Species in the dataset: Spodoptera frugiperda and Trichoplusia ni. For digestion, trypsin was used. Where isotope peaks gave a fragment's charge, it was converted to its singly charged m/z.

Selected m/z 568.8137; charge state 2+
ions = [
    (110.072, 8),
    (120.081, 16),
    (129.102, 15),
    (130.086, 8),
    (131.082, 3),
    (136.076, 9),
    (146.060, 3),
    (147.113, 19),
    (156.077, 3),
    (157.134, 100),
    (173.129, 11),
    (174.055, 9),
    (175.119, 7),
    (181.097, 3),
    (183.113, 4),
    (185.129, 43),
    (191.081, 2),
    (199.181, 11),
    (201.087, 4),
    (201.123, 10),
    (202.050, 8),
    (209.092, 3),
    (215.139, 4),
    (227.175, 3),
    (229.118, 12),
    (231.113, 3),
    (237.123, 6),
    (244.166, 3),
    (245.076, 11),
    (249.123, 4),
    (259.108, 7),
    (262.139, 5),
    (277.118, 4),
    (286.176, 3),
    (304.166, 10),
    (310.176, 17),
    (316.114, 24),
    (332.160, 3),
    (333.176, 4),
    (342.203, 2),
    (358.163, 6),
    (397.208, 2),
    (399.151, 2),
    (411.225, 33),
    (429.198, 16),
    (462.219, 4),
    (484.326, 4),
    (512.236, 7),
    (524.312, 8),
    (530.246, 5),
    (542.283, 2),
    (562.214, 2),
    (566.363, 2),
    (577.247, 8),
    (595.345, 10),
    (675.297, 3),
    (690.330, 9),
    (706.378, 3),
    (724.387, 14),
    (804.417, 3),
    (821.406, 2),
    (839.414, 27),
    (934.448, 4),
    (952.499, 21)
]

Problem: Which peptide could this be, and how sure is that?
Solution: ALLDEAITYK
Confidence: 99%

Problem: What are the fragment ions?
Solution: y1-H2O at 129.102 | y1-NH3 at 130.086 | Imm-Y at 136.076 | y1 at 147.113 | a2 at 157.134 | b2 at 185.129 | internal LL-CO at 199.181 | internal EA at 201.087 | internal LD-CO at 201.123 | internal IT at 215.139 | internal LL at 227.175 | internal LD at 229.118 | internal DE at 245.076 | internal AIT at 286.176 | y2 at 310.176 | internal DEA at 316.114 | internal LLD at 342.203 | internal LDE at 358.163 | y3 at 411.225 | internal LDEA at 429.198 | y4 at 524.312 | b5 at 542.283 | y5 at 595.345 | y6-H2O at 706.378 | y6 at 724.387 | y7-H2O at 821.406 | y7 at 839.414 | y8 at 952.499

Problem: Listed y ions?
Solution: y1, y2, y3, y4, y5, y6, y7 and y8.

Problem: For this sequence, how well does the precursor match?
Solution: +0.3 ppm, based on a calculated m/z of 568.8135.

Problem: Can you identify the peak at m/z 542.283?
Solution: That peak, m/z 542.283, is b5: the first 5 residues (ALLDE), charge 1+.

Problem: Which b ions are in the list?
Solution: b2 and b5.